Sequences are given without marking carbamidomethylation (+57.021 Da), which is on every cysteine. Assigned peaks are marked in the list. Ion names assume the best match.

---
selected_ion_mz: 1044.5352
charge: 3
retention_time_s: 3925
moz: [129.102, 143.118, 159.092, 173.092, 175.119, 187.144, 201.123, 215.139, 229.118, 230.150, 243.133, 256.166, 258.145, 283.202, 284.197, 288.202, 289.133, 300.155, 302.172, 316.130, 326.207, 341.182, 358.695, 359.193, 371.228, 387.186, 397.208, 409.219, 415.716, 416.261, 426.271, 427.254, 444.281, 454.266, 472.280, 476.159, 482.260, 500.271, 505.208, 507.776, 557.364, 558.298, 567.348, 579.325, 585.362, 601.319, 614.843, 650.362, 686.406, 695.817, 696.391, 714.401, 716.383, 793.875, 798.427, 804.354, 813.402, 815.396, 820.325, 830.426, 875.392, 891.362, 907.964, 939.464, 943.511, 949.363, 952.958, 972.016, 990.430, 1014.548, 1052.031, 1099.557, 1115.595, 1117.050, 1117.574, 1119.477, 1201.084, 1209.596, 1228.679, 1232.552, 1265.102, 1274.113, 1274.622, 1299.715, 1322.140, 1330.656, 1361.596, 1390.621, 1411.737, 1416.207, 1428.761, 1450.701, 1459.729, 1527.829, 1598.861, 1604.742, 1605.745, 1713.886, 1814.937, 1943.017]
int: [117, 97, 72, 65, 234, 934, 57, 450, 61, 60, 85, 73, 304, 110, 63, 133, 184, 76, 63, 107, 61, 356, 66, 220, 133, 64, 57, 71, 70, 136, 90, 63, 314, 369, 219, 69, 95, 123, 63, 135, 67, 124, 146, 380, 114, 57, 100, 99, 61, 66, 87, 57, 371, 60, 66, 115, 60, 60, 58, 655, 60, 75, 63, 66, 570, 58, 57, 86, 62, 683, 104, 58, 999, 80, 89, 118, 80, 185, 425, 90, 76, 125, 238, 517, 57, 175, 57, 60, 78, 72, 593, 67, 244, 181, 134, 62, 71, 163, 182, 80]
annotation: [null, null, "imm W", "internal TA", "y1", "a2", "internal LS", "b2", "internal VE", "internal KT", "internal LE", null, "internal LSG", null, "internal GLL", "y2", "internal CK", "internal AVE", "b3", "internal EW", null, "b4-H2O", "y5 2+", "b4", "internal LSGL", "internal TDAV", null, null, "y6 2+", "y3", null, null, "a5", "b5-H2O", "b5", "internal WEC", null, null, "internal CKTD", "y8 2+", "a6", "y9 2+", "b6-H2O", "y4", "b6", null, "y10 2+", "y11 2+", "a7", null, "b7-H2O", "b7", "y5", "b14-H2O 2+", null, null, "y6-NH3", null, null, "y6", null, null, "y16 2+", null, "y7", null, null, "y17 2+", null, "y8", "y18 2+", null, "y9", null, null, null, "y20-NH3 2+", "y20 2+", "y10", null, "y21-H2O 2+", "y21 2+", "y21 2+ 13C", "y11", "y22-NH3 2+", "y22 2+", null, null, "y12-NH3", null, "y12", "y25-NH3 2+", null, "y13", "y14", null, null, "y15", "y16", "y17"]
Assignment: TLSGLLEWECKTDAVEALTALNHYQIR, very strong
Bonds covered: 24 of 26
Observed mass: 3130.584 Da

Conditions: The sample comes from Homo sapiens. The sample: clinical group: histologically normal; time: fetal; material: testis; extract: basic reversed-phase peptide fractionation; method: basic reversed-phase fractionation, LTQ Orbitrap Elite; fraction: 01. The peptides result from digestion with trypsin. These are HCD spectra.